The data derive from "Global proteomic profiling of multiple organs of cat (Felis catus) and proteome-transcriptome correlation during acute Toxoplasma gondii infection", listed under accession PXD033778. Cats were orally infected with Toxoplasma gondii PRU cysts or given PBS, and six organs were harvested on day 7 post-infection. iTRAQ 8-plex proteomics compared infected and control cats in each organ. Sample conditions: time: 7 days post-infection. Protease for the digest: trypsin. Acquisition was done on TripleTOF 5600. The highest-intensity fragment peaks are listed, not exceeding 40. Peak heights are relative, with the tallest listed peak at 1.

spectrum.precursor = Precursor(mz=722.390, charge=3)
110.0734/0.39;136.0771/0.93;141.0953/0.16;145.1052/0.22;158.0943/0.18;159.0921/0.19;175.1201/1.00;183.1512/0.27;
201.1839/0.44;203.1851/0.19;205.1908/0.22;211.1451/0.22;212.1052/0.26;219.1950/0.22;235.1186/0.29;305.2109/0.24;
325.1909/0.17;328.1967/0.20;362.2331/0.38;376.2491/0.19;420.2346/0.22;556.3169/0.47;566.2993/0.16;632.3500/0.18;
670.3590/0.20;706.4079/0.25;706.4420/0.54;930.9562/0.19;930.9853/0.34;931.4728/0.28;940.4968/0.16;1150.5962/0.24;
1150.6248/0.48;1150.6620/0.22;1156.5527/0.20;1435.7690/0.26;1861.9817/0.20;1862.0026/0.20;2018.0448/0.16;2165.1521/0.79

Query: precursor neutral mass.
Neutral mass: 2164.148 Da; formula: (m/z − 1.00728) × 3.

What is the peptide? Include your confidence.
(itraq8)-GPGVDREPINLFYVER (99%)

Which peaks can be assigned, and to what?
  136.0771 imm Y
  158.0943 y1-17
  175.1201 y1
  305.2109 cleaved tag
  362.2331 b1
  566.2993 y4
  670.3590 b10^2
  940.4968 y7
  1150.6248 y9
  1435.7690 y11
  1862.0026 b14
  2165.1521 precursor

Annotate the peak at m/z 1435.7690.
At m/z 1435.7690 the ion is y11, which denotes the last 11 residues (REPINLFYVER), charge 1+.

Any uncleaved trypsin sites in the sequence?
1 missed: after R6.